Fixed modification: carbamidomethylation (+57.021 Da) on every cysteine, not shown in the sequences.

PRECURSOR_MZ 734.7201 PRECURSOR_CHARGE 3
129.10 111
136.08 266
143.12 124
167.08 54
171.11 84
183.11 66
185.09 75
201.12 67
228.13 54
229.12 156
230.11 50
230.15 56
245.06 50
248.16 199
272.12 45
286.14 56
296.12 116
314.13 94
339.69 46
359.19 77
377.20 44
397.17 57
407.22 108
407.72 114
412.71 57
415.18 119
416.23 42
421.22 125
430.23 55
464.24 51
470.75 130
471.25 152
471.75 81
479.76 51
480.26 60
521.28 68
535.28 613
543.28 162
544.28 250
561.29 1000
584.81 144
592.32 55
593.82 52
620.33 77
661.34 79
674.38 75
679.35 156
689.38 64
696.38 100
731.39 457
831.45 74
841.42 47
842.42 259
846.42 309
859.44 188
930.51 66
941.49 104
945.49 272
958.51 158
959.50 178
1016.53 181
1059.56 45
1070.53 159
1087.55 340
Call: QPRINSYVEVAVDGLPSETK [99%]
PTMs: none | Monoisotopic mass: 2201.1328 Da | Mass error: +2.6 ppm | Backbone bonds with an ion: 13 of 19 | Protein match: NEDD4-like E3 ubiquitin-protein ligase WWP2 (WWP2, O00308) | Species: Homo sapiens | Precursor neutral mass: 2201.138 Da | Residues whose order the peaks leave open: Q1-S6, T19-K20
Peak assignments: y1-H2O (129.10); imm. Y (136.08); int VA-CO (143.12); int PS-H2O (167.08); int VA (171.11); int PS (185.09); int VE-CO (201.12); int IN (228.13); int VE (229.12); y2-H2O (230.15); y2 (248.16); int VDG (272.12); int AVD (286.14); int PSE-H2O (296.12); int PSE (314.13); b6-H2O++ (339.69); y3-H2O (359.19); y3 (377.20); int PSET (415.18); b7-H2O++ (421.22); b7++ (430.23); y4 (464.24); b8-H2O++ (470.75); b8-H2O++ isotope (471.25); b8++ (479.76); b9-H2O++ (535.28); y5-H2O (543.28); b9++ (544.28); y5 (561.29); b10-H2O++ (584.81); b5-NH3 (592.32); b10++ (593.82); b11-H2O++ (620.33); y6 (674.38); b6-NH3 (679.35); b6 (696.38); y7 (731.39); a7 (831.45); b7-H2O (841.42); b7-NH3 (842.42); y8 (846.42); b7 (859.44); a8 (930.51); b8-NH3 (941.49); y9 (945.49); b8 (958.51); b8 isotope (959.50); y10 (1016.53); a9 (1059.56); b9-NH3 (1070.53); b9 (1087.55)

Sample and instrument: The analysed material came from Homo sapiens. Enzymatic digestion was performed using trypsin. The data were collected using HCD fragmentation.